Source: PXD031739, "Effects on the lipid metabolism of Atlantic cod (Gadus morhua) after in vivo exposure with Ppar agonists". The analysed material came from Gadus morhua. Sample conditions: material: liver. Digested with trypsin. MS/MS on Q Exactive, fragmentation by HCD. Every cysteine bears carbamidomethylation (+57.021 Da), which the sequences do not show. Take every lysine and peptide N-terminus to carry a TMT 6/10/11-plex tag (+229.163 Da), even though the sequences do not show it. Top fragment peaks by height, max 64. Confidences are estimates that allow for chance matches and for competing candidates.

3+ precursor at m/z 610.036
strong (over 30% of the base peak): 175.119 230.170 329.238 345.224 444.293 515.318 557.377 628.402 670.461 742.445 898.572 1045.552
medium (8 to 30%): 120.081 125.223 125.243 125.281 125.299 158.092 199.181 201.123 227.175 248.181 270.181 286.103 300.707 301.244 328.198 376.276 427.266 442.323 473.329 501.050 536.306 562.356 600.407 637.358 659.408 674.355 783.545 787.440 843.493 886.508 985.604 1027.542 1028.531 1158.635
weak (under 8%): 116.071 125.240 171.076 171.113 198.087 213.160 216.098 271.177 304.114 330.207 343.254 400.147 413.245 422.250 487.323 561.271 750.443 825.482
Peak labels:
  175.12 y1 +R
  345.22 y3 +GL
  444.29 y4 +V
  557.38 y5 +L
  670.46 y6 +I
  783.55 y7 +I
  898.57 y8 +D
  985.60 y9 +S
  329.24 b1 +V
  515.32 b2 +W
  628.40 b3 +I
  742.45 b4 +N
  843.49 b5 +T
  1045.55 b7 +SD
  1158.64 b8 +I
  158.09 y1-NH3
  271.18 y2-NH3
  328.20 y3-NH3
  427.27 y4-NH3
  825.48 b5-H2O
  1027.54 b7-H2O
  1028.53 b7-NH3
  301.24 a1
  487.32 a2
  600.41 a3
  171.11 int GL
  198.09 int NT-H2O
  199.18 int II-CO
  213.16 int LV
  216.10 int NT
  227.18 int II
  270.18 int LVG
  286.10 int TSD-H2O
  304.11 int TSD
  230.17 cleaved tag
Matches:
* VWINTSDIILVGLR (confidence 99%)
Molecular formula: C82[13C]4H143N20[15N]O22
Calculated mass: 1827.0821 Da
Explained intensity: 76%
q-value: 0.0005
Observed mass: 1827.086 Da